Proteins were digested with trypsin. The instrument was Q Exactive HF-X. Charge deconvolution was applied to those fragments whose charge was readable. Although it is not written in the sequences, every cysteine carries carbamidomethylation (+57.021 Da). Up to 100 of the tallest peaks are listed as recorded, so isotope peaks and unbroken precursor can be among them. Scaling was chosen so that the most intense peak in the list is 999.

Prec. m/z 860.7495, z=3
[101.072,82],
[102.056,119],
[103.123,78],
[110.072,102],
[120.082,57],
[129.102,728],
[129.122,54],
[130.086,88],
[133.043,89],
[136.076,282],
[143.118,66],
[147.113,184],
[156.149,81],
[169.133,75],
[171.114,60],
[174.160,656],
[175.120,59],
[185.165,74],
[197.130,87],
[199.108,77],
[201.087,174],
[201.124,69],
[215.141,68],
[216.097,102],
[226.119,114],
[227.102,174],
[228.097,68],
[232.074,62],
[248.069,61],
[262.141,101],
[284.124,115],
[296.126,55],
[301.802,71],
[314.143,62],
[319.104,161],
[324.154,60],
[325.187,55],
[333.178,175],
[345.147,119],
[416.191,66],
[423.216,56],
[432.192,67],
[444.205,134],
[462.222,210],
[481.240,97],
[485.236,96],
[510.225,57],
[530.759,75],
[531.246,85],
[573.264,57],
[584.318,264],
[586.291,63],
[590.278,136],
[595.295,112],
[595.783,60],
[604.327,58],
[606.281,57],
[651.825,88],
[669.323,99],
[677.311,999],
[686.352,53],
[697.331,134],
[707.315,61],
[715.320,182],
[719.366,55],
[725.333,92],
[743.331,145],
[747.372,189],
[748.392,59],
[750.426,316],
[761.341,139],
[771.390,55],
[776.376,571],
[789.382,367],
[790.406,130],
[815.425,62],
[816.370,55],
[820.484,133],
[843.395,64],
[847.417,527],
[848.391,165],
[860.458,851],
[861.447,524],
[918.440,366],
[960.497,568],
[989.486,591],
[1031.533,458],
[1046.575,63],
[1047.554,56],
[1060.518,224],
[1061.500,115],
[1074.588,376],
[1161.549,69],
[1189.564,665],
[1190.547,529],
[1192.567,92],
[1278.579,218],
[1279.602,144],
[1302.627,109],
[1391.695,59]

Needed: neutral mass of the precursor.
First m/z − 1.00728, then × 3: 2579.227 Da.

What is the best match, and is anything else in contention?
DNRVVYGGGAAEISCALAVSQEADK - 99%

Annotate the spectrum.
147.113  y1+
262.141  y2+
333.178  y3+
462.222  y4+
590.278  y5+
677.311  y6+
776.376  y7+
847.417  y8+
960.497  y9+
1031.533  y10+
1278.579  y12+
1391.695  y13+
584.318  b5+
747.372  b6+
918.440  b9+
989.486  b10+
1060.518  b11+
530.759  b11++
1189.564  b12+
595.295  b12++
1302.627  b13+
651.825  b13++
129.102  y1-H2O+
130.086  y1-NH3+
444.205  y4-H2O+
843.395  b8-H2O+
143.118  AV-CO internal
171.114  AV internal
201.087  AE internal
201.124  IS internal
216.097  SQ internal
232.074  CA internal
248.069  SC internal
432.192  ISCA internal
101.072  immonium Q
102.056  immonium E
133.043  immonium C(cam)
136.076  immonium Y

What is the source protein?
T-complex protein 1 subunit epsilon (Cct5, Q68FQ0), residues 415 to 439.

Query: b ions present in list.
b5, b6, b9, b10, b11, b12 and b13.

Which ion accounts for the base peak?
Ion y6+ is the peak at m/z 677.311: the last 6 residues (SQEADK), charge 1+.

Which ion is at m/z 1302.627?
The signal at m/z 1302.627 corresponds to b13+, namely the first 13 residues (DNRVVYGGGAAEI), charge 1+.